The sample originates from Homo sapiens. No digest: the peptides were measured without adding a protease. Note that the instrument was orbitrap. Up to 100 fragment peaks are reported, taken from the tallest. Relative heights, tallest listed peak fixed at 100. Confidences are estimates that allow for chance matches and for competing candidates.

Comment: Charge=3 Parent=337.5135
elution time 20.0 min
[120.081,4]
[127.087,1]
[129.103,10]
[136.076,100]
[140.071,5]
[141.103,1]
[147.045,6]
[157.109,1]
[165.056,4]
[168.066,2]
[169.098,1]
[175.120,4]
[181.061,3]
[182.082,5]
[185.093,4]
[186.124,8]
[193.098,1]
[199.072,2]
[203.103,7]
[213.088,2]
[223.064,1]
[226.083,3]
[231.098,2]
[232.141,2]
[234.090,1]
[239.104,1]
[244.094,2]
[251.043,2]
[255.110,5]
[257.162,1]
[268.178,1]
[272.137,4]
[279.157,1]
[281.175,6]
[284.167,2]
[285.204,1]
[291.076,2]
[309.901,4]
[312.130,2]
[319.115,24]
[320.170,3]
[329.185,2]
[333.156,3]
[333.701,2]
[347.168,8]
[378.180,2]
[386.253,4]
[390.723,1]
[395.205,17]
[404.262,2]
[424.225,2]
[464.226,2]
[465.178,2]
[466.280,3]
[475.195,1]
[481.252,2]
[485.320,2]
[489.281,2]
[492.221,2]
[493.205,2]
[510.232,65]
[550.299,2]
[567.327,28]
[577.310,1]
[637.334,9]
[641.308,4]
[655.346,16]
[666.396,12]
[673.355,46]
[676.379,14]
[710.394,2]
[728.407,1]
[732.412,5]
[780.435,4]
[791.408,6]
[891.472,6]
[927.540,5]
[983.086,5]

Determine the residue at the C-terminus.
The residue is tyrosine (Y).

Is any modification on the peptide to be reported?
No modifications to list.

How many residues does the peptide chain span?
Its length is 8 residues.

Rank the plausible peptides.
TENVTRKY
Assignment confidence: 0.99

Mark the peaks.
y(1) 182.082; y(3) 466.280; y(4) 567.327; y(4)^2+ 284.167; y(5) 666.396; y(5)^2+ 333.701; y(6) 780.435; y(6)^2+ 390.723; b(2) 231.098; y(4)-NH3 550.299; y(7)-H2O 891.472; b(2)-H2O 213.088; a(2) 203.103; int TRK 386.253; int VTRK 485.320; immonium Y 136.076

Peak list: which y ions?
y1, y3, y4, y5 and y6.

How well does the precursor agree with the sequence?
The calculated m/z is 337.5137, so the error is -0.6 ppm.

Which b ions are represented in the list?
b2.

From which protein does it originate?
Mitogen-activated protein kinase kinase kinase 2 (MAP3K2, Q9Y2U5), residues 456 to 463.